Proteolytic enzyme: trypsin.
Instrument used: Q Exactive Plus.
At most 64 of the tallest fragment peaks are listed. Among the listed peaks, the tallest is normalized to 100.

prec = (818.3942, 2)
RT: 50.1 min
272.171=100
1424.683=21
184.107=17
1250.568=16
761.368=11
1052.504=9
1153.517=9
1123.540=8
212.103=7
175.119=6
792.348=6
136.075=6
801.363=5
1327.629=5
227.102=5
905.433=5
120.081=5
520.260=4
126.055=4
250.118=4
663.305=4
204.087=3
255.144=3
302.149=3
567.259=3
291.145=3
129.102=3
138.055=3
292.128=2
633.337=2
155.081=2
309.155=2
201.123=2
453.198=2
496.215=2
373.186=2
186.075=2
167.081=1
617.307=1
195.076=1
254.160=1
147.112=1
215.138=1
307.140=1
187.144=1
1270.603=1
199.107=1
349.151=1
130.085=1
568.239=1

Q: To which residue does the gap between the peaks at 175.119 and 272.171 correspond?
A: Spacing 97.052 -> proline (P), residue mass 97.053.

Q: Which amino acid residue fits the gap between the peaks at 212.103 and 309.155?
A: A difference of 97.052 is observed; it matches proline (P), residue mass 97.053.

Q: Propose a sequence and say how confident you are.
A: NPPGFAFIEFEDPR
Confidence in the match: 99%

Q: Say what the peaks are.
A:
imm(F)	120.081
int. PG	155.081
y_1	175.119
a_2	184.107
b_2-NH3	195.076
b_2	212.103
y_2-H2O	254.160
y_2-NH3	255.144
y_2	272.171
b_3-H2O	291.145
b_3-NH3	292.128
int. PGF	302.149
b_3	309.155
b_4-NH3	349.151
int. PGFA	373.186
b_5-NH3	496.215
b_6-NH3	567.259
int. PPGFAF	617.307
int. PGFAFI	633.337
y_5	663.305
y_13²⁺	761.368
y_6	792.348
y_7	905.433
y_8	1052.504
y_9	1123.540
y_10	1270.603
y_11	1327.629
y_12	1424.683

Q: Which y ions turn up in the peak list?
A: y1, y2, y5, y6, y7, y8, y9, y10, y11, y12 and y13.